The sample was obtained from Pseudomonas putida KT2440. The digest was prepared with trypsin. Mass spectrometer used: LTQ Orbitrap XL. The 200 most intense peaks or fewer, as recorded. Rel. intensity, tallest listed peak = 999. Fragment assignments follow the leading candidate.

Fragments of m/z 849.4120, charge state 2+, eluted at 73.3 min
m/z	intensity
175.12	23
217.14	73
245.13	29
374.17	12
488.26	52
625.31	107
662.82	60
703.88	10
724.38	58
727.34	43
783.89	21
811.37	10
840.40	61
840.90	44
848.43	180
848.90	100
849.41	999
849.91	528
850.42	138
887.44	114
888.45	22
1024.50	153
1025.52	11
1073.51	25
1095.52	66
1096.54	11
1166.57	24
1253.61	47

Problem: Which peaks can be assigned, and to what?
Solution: 175.12: y1, 488.26: y4, 625.31: y5, 724.38: y6, 887.44: y7, 1024.50: y8, 1095.52: y9, 1166.57: y10, 1253.61: y11, 662.82: y12^2+, 727.34: y13^2+, 783.89: y14^2+, 245.13: b2, 374.17: b3, 811.37: b8, 1073.51: b10, 217.14: a2, 840.40: precursor-H2O^2+, 849.41: precursor^2+, 840.90: precursor-H2O^2+ M+1, 849.91: precursor^2+ M+1, 850.42: precursor^2+ M+2, 888.45: y7 M+1, 1025.52: y8 M+1

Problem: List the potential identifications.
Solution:
  MLEASAAHYVHNAQR (confidence 0.99)

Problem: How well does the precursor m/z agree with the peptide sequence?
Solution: Taking 849.4125 as the calculated m/z, the error equals -0.5 ppm.

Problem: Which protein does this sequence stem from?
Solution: Gamma carbonic anhydrase family protein (PP_1454, Q88MW4), residues 150 to 164.

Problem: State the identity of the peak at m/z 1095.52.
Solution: m/z 1095.52 represents y9, namely the last 9 residues (AHYVHNAQR), charge 1+.

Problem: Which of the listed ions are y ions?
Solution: y1, y4, y5, y6, y7, y8, y9, y10, y11, y12, y13 and y14.